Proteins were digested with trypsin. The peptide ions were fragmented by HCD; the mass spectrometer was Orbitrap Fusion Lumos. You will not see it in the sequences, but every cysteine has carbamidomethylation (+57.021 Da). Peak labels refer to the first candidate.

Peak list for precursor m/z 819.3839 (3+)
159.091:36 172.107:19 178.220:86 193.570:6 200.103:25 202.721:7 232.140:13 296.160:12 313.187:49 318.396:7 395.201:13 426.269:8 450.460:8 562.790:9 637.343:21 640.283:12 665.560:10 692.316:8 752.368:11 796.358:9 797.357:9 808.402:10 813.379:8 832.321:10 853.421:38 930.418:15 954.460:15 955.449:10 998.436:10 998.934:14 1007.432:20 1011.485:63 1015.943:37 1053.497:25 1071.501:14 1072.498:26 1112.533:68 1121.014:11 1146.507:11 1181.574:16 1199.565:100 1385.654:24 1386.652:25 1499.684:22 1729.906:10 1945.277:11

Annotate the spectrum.
| m/z | ion |
|---|---|
| 1199.565 | y10 |
| 1112.533 | y9 |
| 1011.485 | y8 |
| 313.187 | b3 |
| 853.421 | y6 |
| 1015.943 | y18++ |
| 159.091 | immonium W |
| 200.103 | b2 |
| 1053.497 | b11-H2O |
| 1386.652 | y11 M+1 |
| 1385.654 | y11 |
| 1499.684 | y12 |
| 637.343 | y4 |
| 1007.432 | y18-NH3++ |
| 172.107 | a2 |
| 954.460 | y7 |
| 1071.501 | b11 |
| 232.140 | y2 |
| 395.201 | y3 |
| 296.160 | b3-NH3 |
| 752.368 | y5 |
| 813.379 | p-H2O+++ |
| 426.269 | b4 |

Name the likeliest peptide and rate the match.
QALLGDSGSQNWSTGTTDK[+114.0429]YGR [very high, 99%]

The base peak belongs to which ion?
m/z 1199.565: y10, the last 10 residues (STGTTDKYGR), charge 1+.